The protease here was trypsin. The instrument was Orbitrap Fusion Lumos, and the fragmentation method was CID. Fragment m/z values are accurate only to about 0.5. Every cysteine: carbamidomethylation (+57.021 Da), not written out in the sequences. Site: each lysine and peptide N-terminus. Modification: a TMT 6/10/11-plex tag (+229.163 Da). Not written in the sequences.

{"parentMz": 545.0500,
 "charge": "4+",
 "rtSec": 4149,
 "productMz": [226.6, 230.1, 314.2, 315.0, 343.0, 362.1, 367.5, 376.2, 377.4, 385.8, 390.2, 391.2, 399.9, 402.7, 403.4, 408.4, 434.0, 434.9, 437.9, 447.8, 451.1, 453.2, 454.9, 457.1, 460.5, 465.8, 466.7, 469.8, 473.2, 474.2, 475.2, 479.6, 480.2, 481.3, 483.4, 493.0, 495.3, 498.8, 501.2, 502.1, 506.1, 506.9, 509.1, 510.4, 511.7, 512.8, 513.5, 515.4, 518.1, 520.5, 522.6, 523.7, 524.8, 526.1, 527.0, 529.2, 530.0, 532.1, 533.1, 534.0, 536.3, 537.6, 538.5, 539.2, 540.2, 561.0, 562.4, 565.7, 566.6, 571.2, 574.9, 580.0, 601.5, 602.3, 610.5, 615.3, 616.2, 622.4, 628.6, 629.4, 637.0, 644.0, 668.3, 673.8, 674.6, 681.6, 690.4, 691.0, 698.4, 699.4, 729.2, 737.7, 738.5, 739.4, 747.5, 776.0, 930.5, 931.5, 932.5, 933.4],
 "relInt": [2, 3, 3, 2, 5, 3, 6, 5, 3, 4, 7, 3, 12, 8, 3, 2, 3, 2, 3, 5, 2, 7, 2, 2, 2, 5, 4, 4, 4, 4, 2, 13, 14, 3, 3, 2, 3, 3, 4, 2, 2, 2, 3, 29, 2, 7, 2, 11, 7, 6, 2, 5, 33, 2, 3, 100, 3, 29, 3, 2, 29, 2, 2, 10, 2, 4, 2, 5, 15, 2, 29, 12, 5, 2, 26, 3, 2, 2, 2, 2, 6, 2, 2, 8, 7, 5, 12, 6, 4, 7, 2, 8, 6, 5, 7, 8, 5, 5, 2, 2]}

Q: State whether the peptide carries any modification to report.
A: Yes, it is modified: oxidation on M3.

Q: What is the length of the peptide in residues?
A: 13 residues long.

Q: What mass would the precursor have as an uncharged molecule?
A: 2176.171 Da, calculated as (m/z − 1.00728) × 4.

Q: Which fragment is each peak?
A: y(1) at 376.2; y(5)^2 at 510.4; y(6)^2 at 574.9; y(7)^2 at 610.5; y(8)^2 at 690.4; b(2) at 480.2; b(5)^2 at 399.9; b(6)^2 at 479.6; b(7)^2 at 515.4; b(8)^2 at 580.0; b(2) isotope at 481.3

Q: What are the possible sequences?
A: {"IHM[Oxidation]GNCAENTAKK": "almost certain"}

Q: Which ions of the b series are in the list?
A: b2, b5, b6, b7 and b8.

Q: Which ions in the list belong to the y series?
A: y1, y5, y6, y7 and y8.